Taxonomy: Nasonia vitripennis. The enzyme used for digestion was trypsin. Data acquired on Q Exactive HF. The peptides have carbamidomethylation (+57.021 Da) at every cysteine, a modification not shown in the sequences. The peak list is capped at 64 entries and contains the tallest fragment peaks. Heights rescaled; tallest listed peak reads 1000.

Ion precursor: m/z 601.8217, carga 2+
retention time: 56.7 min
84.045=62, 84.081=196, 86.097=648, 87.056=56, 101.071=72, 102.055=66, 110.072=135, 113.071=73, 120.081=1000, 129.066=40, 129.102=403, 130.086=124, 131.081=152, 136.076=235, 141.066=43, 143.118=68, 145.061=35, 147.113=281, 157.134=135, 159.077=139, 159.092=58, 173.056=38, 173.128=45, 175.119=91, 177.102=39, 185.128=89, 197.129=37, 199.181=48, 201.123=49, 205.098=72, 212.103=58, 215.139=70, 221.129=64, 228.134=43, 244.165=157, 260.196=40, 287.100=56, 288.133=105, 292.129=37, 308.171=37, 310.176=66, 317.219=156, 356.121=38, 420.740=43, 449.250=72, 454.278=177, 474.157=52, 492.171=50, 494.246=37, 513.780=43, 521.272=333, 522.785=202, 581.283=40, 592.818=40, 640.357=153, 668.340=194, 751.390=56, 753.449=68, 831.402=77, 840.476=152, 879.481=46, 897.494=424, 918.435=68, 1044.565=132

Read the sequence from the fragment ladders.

The neutral mass is 1201.629 Da for the 2+ precursor at m/z 601.8217.

From the C-terminus, the y series, with water plus one proton (19.018) as its origin:
y1 147.113: +128.095 = K
y2 260.196: +113.083 = L/I
y3 317.219: +57.023 = G
y4 454.278: +137.059 = H
y5 640.357: +186.079 = W
y6 753.449: +113.092 = L/I
y7 840.476: +87.027 = S
y8 897.494: +57.018 = G
y9 1044.565: +147.071 = F
Between the last y ion and the whole peptide (MH+): 158.07 = possibly A + S, or G + T

Reading, N- to C-terminus: [158.07]FGSLWHGLK (unresolved stretches are given as masses). Leu and Ile weigh the same, so both are written L.

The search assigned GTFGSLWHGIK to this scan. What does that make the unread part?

158.07 = GT (calculated 158.069)
Total: 1201.624 Da calculated, 1201.629 Da from the precursor.

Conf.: 99%
Assigned peaks:
120.081	imm(F)
86.097	imm(L/I)
897.494	y8+
129.102	y1-H2O+
147.113	y1+
522.785	y9++
84.081	imm(K-NH3)
454.278	y4+
317.219	y3+
640.357	y5+
840.476	y7+
131.081	a2+
159.077	b2+
110.072	imm(H)
1044.565	y9+
130.086	y1-NH3+
288.133	b3-H2O+
449.250	y8++
205.098	internal FG
753.449	y6+
159.092	imm(W)
201.123	internal SL
879.481	y8-H2O+
173.128	internal SL-CO
420.740	y7++
141.066	b2-H2O+
513.780	y9-H2O++
260.196	y2+
592.818	prec-H2O++
177.102	internal FG-CO
308.171	internal HGI
292.129	internal FGS
145.061	internal GS